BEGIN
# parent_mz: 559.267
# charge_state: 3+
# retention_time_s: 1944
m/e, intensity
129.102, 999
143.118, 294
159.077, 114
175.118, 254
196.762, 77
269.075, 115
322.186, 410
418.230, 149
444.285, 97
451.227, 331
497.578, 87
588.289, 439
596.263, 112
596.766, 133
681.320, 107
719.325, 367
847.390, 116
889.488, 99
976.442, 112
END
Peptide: DAKGISQEQMHEFR (confidence 99%)
PTMs: none
Elemental formula: C70H110N22O24S
Theoretical neutral mass: 1674.7784 Da
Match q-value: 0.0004
Order taken from the database: D1-K3, G4-I5, S6-Q7
Ions assigned:
* 175.12 = y1
* 322.19 = y2
* 451.23 = y3
* 588.29 = y4
* 719.33 = y5
* 847.39 = y6
* 976.44 = y7
* 596.26 = y9(2+)
* 681.32 = y11(2+)
* 159.08 = a2
* 596.77 = y9(2+) 13C

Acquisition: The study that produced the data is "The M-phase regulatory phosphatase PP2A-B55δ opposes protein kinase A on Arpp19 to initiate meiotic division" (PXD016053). Taxonomy: Xenopus laevis. Digestion enzyme: trypsin. Which instrument? Q Exactive Plus.